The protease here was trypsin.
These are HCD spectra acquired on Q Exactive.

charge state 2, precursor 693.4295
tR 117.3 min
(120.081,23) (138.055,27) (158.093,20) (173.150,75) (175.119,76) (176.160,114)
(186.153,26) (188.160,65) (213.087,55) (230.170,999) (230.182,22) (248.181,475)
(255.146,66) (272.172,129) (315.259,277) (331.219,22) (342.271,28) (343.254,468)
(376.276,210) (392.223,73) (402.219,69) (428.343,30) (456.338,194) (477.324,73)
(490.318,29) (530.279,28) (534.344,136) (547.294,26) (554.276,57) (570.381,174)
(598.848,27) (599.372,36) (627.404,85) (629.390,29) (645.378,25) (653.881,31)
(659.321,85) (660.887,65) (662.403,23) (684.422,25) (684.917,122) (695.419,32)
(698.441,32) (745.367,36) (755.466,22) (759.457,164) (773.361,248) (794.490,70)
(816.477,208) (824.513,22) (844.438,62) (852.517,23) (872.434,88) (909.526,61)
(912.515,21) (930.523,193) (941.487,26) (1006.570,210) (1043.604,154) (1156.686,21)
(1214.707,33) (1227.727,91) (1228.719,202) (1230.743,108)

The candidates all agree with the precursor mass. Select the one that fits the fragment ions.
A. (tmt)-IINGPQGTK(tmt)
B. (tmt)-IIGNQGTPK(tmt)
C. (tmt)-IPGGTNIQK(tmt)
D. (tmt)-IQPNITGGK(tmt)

Candidate A, (tmt)-IINGPQGTK(tmt). The number of matched b and y ions is 13 for A, 8 for B, 3 for C and 4 for D.

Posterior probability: 0.99
Peak labels: 230.170 -> intact tag; 315.259 -> a1; 343.254 -> b1; 376.276 -> y1; 428.343 -> a2; 456.338 -> b2; 477.324 -> y2; 534.344 -> y3; 570.381 -> b3; 627.404 -> b4; 645.378 -> y4-NH3; 662.403 -> y4; 684.422 -> prec-H2O²⁺; 684.917 -> prec-NH3²⁺; 759.457 -> y5; 816.477 -> y6; 852.517 -> b6; 912.515 -> y7-H2O; 930.523 -> y7; 1043.604 -> y8